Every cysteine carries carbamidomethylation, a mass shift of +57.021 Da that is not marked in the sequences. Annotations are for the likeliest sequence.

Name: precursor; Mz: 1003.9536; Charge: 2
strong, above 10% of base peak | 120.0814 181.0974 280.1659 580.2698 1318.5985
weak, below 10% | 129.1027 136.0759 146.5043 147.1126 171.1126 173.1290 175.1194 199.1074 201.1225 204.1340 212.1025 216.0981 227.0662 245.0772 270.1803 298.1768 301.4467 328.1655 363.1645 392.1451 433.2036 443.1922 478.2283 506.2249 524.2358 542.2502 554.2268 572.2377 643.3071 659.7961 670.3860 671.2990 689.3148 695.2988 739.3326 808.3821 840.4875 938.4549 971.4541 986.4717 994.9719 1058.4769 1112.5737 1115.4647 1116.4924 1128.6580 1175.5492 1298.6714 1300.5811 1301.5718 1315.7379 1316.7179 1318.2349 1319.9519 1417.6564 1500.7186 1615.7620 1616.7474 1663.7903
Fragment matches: immonium F at 120.0814, y1-H2O at 129.1027, immonium Y at 136.0759, y1 at 147.1126, int. PT-CO at 171.1126, int. TV-CO at 173.1290, int. PT-H2O at 181.0974, int. PT at 199.1074, int. TV at 201.1225, y2 at 204.1340, b2-H2O at 227.0662, b2 at 245.0772, int. PTV-H2O at 280.1659, int. PTV at 298.1768, b3 at 392.1451, y4 at 433.2036, b5-H2O at 572.2377, y5 at 580.2698, y11^2+ at 659.7961, b6-H2O at 671.2990, b6 at 689.3148, y6 at 695.2988, int. PYSYLD at 739.3326, y7 at 808.3821, y8 at 971.4541, y9 at 1058.4769, y11-H2O at 1300.5811, y11-NH3 at 1301.5718, y11 at 1318.5985, y12 at 1417.6564, y14 at 1615.7620
Sequence: EDFPTVPYSYLDFNDGK
Estimated probability: 0.99
Mods: none | Formula: C93H127N19O31 | Precursor error: -0.9 ppm | Matched intensity: 66% | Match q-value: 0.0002 | Protein: Alpha-amylase (amy2al2, Q6DHR7) | Position in protein: 139-155 | Organism: Danio rerio | Measured neutral mass: 2005.893 Da | Order taken from the database: E1-D2, P4-T5, P7-Y8, N14-D15

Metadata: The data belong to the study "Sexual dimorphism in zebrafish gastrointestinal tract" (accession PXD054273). The specimen is from Danio rerio. The sample: material: gastrointestinal tract. Peptides were generated by digestion with trypsin. Spectra were recorded on Q Exactive HF using HCD fragmentation.